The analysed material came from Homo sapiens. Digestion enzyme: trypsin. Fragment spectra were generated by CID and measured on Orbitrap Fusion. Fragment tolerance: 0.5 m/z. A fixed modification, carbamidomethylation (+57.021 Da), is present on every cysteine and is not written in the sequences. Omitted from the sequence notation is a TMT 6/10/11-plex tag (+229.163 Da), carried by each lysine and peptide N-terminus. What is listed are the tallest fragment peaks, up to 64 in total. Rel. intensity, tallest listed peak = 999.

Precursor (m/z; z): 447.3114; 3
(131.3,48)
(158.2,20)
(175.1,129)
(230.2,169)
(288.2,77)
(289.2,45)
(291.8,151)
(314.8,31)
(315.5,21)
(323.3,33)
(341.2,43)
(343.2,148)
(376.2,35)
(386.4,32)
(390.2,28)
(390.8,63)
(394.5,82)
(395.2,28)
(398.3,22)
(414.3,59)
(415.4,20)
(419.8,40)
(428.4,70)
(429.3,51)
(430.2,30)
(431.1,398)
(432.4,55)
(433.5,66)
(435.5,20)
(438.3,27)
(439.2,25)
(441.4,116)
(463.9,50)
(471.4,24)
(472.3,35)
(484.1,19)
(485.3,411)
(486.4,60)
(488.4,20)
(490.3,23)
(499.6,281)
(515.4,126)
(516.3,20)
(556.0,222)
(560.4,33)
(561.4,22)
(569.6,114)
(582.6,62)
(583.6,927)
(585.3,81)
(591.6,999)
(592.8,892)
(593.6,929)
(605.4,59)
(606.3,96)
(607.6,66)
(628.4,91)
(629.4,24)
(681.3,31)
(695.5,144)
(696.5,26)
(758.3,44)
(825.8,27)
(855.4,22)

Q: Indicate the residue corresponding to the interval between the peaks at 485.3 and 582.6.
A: Peak-to-peak difference 97.3; matches proline (P), residue mass 97.1.

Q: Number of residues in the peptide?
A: Number of residues: 8.

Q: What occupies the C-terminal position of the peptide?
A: It is arginine (R).

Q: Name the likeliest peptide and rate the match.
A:
- LAAPLLKR (confidence 0.99)

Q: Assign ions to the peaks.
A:
y1: 175.1
y5^2+: 428.4
y6^2+: 463.9
y7^2+: 499.6
b1: 343.2
b2: 414.3
b3: 485.3
b4: 582.6
b4^2+: 291.8
b5: 695.5
b7^2+: 583.6
y2-NH3: 515.4
y3-NH3: 628.4
precursor-H2O^3+: 441.4
b2 iso1: 415.4
b3 iso1: 486.4
y2-NH3 iso1: 516.3
y3-NH3 iso1: 629.4
b5 iso1: 696.5

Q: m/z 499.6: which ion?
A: m/z 499.6 = y7^2+; the last 7 residues (AAPLLKR), charge 2+.

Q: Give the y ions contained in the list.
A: y1, y5, y6 and y7.

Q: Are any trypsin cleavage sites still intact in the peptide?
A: The chain stayed uncut after K7, which makes 1.

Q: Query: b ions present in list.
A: b1, b2, b3, b4, b5 and b7.